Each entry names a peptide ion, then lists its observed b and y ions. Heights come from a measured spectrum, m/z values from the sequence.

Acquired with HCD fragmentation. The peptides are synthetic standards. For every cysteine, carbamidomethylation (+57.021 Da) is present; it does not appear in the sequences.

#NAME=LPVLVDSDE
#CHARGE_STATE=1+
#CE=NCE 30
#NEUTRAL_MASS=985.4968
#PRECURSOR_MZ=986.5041
	310.213:100 <b3>
	423.297:50 <b4>
	211.144:22 <b2>
	522.365:13 <b5>
	637.392:12 <b6>
	677.299:9 <y6>
	839.451:6 <b8>
	263.087:5 <y2>
	465.146:4 <y4>
	873.420:4 <y8>
	350.119:3 <y3>
	564.215:3 <y5>
	148.060:2 <y1>
	724.424:2 <b7>

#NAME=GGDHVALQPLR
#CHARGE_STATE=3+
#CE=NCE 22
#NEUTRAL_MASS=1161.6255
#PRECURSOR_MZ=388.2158
	385.256:100 <y3>
	537.242:25 <b6>
	650.326:25 <b7>
	193.132:12 <y3^2>
	325.666:11 <b7^2>
	175.119:8 <y1>
	513.314:7 <y4>
	389.696:6 <b8^2>
	466.204:4 <b5>
	288.203:3 <y2>
	269.124:2 <b6^2>
	778.384:2 <b8>
	367.136:1 <b4>

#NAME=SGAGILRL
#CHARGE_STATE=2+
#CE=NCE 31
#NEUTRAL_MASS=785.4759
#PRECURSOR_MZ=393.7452
	571.393:100 <y5>
	145.061:56 <b2>
	401.287:47 <y3>
	642.430:32 <y6>
	699.451:26 <y7>
	288.203:17 <y2>
	514.371:16 <y4>
	216.098:9 <b3>
	132.102:5 <y1>
	273.119:5 <b4>
	257.689:2 <y4^2>

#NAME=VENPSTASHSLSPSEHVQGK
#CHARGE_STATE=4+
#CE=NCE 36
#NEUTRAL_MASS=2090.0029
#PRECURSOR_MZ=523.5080
	229.118:100 <b2>
	881.448:69 <y8>
	441.227:56 <y8^2>
	332.193:38 <y3>
	204.134:37 <y2>
	968.480:35 <y9>
	568.320:31 <y5>
	431.261:29 <y4>
	147.113:24 <y1>
	484.743:24 <y9^2>
	697.363:23 <y6>
	826.405:23 <y16^2>
	1168.596:22 <y11>
	784.395:19 <y7>
	1081.564:14 <y10>
	284.664:13 <y5^2>
	732.365:13 <y14^2>
	551.273:11 <y16^3>
	874.932:11 <y17^2>
	782.889:10 <y15^2>
	696.847:9 <y13^2>
	343.161:8 <b3>
	583.624:8 <y17^3>
	554.257:6 <b16^3>
	233.126:5 <y6^3>
	435.890:5 <y12^3>

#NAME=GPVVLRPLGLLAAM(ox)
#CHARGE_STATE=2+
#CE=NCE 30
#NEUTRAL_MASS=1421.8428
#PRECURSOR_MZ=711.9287
	166.053:100 <y1>
	237.090:91 <y2>
	1186.767:61 <b12>
	1115.730:43 <b11>
	1257.804:42 <b13>
	308.127:38 <y3>
	622.404:36 <b6>
	1002.646:35 <b10>
	155.081:28 <b2>
	254.150:25 <b3>
	593.887:21 <b12^2>
	801.454:21 <y8>
	558.369:20 <b11^2>
	1169.708:16 <y11>
	501.827:15 <b10^2>

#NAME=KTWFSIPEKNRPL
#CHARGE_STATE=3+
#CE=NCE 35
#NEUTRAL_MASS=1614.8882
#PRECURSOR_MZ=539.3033
	853.489:100 <y7>
	427.248:72 <y7^2>
	627.394:29 <y5>
	499.299:21 <y4>
	756.436:21 <y6>
	650.330:14 <b5>
	600.840:11 <y10^2>
	693.880:11 <y11^2>
	744.404:10 <y12^2>
	1053.605:10 <y9>
	694.378:9 <b11^2>
	763.414:9 <b6>
	229.155:6 <y2>
	563.298:6 <b4>
	1200.674:6 <y10>
	230.150:5 <b2>
	314.200:4 <y5^2>
	385.256:4 <y3>
	966.573:4 <y8>
	483.790:3 <y8^2>
	527.306:3 <y9^2>
	325.668:2 <b5^2>
	378.722:2 <y6^2>
	416.229:1 <b3>

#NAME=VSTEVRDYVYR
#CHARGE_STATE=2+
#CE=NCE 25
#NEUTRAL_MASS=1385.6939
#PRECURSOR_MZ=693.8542
	485.759:100 <y7^2>
	600.314:96 <y4>
	787.394:78 <b7>
	175.119:54 <y1>
	1212.589:47 <b10>
	1049.526:27 <b9>
	715.341:19 <y5>
	600.804:13 <y9^2>
	550.280:10 <y8^2>
	338.182:6 <y2>
	950.458:6 <b8>

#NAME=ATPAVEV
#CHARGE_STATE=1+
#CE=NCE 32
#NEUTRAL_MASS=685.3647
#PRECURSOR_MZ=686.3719
	514.287:100 <y5>
	341.182:55 <b4>
	440.250:21 <b5>
	346.197:19 <y3>
	270.145:14 <b3>
	247.129:10 <y2>
	173.092:6 <b2>
	569.293:5 <b6>
	417.234:3 <y4>
	615.335:3 <y6>

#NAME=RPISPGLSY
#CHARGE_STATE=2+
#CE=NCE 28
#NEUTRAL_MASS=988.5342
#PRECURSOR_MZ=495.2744
	721.436:100 <b7>
	269.113:70 <y2>
	182.081:50 <y1>
	808.468:42 <b8>
	608.352:29 <b6>
	404.737:17 <b8^2>
	454.277:13 <b4>
	536.271:8 <y5>
	367.245:6 <b3>
	361.221:5 <b7^2>
	254.161:2 <b2>
	623.304:2 <y6>
	304.679:1 <b6^2>

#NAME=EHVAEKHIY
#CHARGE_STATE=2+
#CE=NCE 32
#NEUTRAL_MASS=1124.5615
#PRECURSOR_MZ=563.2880
	267.109:100 <b2>
	366.177:49 <b3>
	859.467:49 <y7>
	760.399:39 <y6>
	432.224:31 <y3>
	472.751:28 <b8^2>
	498.767:21 <y8^2>
	295.165:20 <y2>
	416.209:16 <b7^2>
	182.081:15 <y1>
	437.214:10 <b4>
	560.319:9 <y4>
	566.257:9 <b5>
	689.362:8 <y5>
	694.352:6 <b6>

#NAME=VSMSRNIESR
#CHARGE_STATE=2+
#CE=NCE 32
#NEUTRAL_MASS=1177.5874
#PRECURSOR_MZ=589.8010
	262.151:100 <y2>
	917.451:66 <b8>
	175.119:19 <y1>
	618.321:12 <y5>
	187.108:8 <b2>
	1004.483:8 <b9>
	496.751:6 <y8^2>
	561.281:6 <b5>
	540.267:5 <y9^2>
	675.324:5 <b6>
	788.408:5 <b7>
	391.194:3 <y3>
	431.230:3 <y7^2>
	504.278:3 <y4>
	387.714:2 <y6^2>

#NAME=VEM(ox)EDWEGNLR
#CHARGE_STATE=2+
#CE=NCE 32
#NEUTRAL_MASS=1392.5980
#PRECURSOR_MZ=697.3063
	774.389:100 <y6>
	1018.459:86 <y8>
	459.267:85 <y4>
	889.416:82 <y7>
	588.310:68 <y5>
	229.118:50 <b2>
	1165.494:38 <y9>
	175.119:26 <y1>
	376.154:18 <b3>
	288.203:15 <y2>
	583.251:14 <y9^2>
	402.246:7 <y3>
	620.223:6 <b5>
	806.303:6 <b6>
	387.698:5 <y6^2>
	1294.537:5 <y10>